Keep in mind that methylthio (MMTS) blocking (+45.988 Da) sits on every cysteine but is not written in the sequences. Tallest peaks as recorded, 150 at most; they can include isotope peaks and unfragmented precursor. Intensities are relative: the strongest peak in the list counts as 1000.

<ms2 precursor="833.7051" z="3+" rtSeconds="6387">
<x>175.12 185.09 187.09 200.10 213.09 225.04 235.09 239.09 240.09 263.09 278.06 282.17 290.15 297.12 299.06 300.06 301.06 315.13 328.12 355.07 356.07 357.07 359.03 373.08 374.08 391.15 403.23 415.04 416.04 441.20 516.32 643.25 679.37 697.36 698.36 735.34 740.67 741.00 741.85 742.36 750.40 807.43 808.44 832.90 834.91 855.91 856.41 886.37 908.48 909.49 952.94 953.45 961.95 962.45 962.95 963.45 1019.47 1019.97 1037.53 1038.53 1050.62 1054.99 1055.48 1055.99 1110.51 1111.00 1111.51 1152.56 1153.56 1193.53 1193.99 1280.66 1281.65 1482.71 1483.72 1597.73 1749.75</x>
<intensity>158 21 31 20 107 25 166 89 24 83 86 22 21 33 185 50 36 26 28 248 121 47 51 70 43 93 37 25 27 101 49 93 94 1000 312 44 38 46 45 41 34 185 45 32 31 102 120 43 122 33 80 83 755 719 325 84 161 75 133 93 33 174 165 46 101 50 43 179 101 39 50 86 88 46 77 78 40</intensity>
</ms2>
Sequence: LCQADPDLDSDKDETGAYLIDR, probability 99%
Modifications: only the fixed ones; Chemical formula: C103H163N27O41S2; Precursor mass error: -0.3 ppm; Backbone bonds with an ion: 19 of 21; Protein match: BTB/POZ domain-containing protein KCTD5 (KCTD5, Q9NXV2); Position in protein: 73-94; Taxon: Homo sapiens; Order taken from the database: P6-D7, S10-D11
Fragment ions: 175.12 -> y1; 185.09 -> internal DP-CO; 200.10 -> internal QA; 213.09 -> internal DP; 235.09 -> a2; 263.09 -> b2; 278.06 -> internal CQ; 290.15 -> y2; 315.13 -> internal QAD; 328.12 -> internal DPD; 391.15 -> b3; 403.23 -> y3; 441.20 -> internal DPDL; 516.32 -> y4; 643.25 -> internal PDLDSD; 679.37 -> y5; 741.85 -> y13^2; 742.36 -> y13^2 iso1; 750.40 -> y6; 807.43 -> y7; 808.44 -> y7 iso1; 855.91 -> y15^2; 856.41 -> y15^2 iso1; 908.48 -> y8; 909.49 -> y8 iso1; 952.94 -> y17-H2O^2; 953.45 -> y17-H2O^2 iso1; 961.95 -> y17^2; 962.45 -> y17^2 iso1; 962.95 -> y17^2 iso2; 963.45 -> y17^2 iso3; 1019.47 -> y18^2; 1019.97 -> y18^2 iso1; 1037.53 -> y9; 1038.53 -> y9 iso1; 1054.99 -> y19^2; 1055.48 -> y19^2 iso1; 1055.99 -> y19^2 iso2; 1110.51 -> y20-NH3^2; 1111.00 -> y20-NH3^2 iso1; 1111.51 -> y20-NH3^2 iso2; 1152.56 -> y10; 1153.56 -> y10 iso1; 1193.53 -> y21^2; 1280.66 -> y11; 1482.71 -> y13; 1483.72 -> y13 iso1; 1597.73 -> y14

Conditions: The sample was obtained from Homo sapiens. Recorded for this sample: strain: HEK293T; material: cells (anti-FLAG immunoprecipitate); treatment: empty vector control; time: 48 h after transfection; extract: glycine eluate, trypsin digest. The protein sample was treated with trypsin for digestion. The spectra come from Q Exactive, and fragmentation was by HCD.